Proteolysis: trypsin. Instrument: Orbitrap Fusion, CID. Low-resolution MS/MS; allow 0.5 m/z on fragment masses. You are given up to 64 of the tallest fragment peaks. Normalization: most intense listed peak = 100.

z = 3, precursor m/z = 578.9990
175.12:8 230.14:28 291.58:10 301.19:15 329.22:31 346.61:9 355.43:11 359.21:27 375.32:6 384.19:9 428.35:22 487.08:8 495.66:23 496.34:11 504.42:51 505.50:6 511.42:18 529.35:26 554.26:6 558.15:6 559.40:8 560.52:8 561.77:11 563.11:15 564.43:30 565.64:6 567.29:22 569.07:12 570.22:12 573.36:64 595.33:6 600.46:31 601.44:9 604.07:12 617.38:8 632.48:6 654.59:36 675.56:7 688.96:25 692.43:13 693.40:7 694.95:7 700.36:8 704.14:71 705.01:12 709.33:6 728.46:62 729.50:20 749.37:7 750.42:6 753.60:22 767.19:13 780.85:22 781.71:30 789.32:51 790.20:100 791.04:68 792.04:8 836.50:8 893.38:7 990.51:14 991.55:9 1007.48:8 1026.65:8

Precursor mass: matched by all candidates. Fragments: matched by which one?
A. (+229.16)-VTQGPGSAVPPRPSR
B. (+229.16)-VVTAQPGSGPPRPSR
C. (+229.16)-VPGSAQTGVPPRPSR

(B)

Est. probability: 99%
Assignments: 175.12 y1, 359.21 y3, 709.33 y6, 355.43 y6^2+, 384.19 y7^2+, 1007.48 y10, 504.42 y10^2+, 604.07 y12^2+, 654.59 y13^2+, 704.14 y14^2+, 329.22 b1, 428.35 b2, 529.35 b3, 600.46 b4, 728.46 b5, 1026.65 b9, 688.96 b12^2+, 780.85 b14^2+, 692.43 y6-17, 749.37 y7-17, 836.50 y8-17, 990.51 y10-17, 559.40 y11-18^2+, 694.95 y14-18^2+, 511.42 b3-18, 301.19 a1 or b4^2+, 573.36 parent-18^3+, 601.44 b4 isotope, 693.40 y6-17 isotope, 729.50 b5 isotope, 991.55 y10-17 isotope